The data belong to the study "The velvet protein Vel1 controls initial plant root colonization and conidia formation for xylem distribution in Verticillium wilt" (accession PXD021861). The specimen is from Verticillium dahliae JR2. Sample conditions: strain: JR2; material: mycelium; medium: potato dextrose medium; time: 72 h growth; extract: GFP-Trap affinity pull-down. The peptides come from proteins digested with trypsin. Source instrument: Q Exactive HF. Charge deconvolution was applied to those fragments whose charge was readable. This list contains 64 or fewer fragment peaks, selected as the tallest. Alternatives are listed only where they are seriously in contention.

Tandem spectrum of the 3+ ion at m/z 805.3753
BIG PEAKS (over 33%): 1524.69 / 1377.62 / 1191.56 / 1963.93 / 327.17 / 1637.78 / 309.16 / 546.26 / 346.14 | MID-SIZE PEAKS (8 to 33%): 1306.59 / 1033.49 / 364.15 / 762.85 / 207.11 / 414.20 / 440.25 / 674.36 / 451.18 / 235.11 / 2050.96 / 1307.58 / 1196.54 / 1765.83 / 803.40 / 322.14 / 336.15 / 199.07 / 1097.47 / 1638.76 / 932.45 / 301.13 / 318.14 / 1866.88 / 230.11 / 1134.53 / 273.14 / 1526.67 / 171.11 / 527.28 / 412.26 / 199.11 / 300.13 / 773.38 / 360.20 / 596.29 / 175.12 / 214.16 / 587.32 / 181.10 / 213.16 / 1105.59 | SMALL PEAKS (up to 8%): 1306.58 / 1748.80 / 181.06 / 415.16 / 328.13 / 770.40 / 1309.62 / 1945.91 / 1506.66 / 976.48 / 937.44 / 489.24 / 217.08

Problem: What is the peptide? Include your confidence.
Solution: [+42.0106]-SSFSPTQIFADGTTEEKGENAR
Assignment confidence: 99%

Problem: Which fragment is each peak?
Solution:
| m/z | ion |
|---|---|
| 171.11 | int. PT-28 |
| 175.12 | y1 |
| 181.10 | int. PT-18 |
| 199.07 | b2-18 |
| 199.11 | int. PT |
| 207.11 | int. SF-28 |
| 217.08 | b2 |
| 230.11 | int. TQ |
| 235.11 | int. SF |
| 309.16 | int. PTQ-18 |
| 322.14 | int. SFS |
| 327.17 | int. PTQ |
| 336.15 | a3 |
| 346.14 | b3-18 |
| 360.20 | y3 |
| 364.15 | b3 |
| 440.25 | int. PTQI |
| 451.18 | b4 |
| 489.24 | y4 |
| 546.26 | y5 |
| 587.32 | int. PTQIF |
| 596.29 | y11^2 |
| 674.36 | y6 |
| 762.85 | y14^2 |
| 803.40 | y7 |
| 932.45 | y8 |
| 1033.49 | y9 |
| 1134.53 | y10 |
| 1191.56 | y11 |
| 1306.58 | y12 |
| 1377.62 | y13 |
| 1524.69 | y14 |
| 1637.78 | y15 |
| 1748.80 | y16-17 |
| 1765.83 | y16 |
| 1866.88 | y17 |
| 1945.91 | y18-18 |
| 1963.93 | y18 |
| 2050.96 | y19 |